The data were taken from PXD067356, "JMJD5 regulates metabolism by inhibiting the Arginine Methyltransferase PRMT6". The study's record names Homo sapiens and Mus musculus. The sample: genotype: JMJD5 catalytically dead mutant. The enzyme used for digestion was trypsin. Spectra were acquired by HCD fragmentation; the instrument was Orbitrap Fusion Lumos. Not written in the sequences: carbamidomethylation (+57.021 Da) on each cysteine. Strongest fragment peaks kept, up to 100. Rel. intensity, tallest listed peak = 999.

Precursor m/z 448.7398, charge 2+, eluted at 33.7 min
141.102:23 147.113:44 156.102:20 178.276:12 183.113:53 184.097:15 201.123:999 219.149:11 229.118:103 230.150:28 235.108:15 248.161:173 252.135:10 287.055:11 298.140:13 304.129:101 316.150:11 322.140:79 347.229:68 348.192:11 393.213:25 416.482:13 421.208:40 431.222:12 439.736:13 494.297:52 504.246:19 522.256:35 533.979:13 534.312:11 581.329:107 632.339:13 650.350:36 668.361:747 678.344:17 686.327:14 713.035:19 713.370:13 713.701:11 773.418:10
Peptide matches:
  DLSSFVTK, secure
Molecular formula: C40H65N9O14 | Explained intensity: 87% | Stretches of unproven order: D1-L2
Fragment assignments: 147.113 is y1, 248.161 is y2, 347.229 is y3, 494.297 is y4, 581.329 is y5, 668.361 is y6, 229.118 is b2, 316.150 is b3, 230.150 is y2-18, 650.350 is y6-18, 298.140 is b3-18, 201.123 is a2, 439.736 is precursor-18(2+), 235.108 is internal-SF, 304.129 is internal-SSF-18, 322.140 is internal-SSF, 348.192 is internal-FVT, 421.208 is internal-SSFV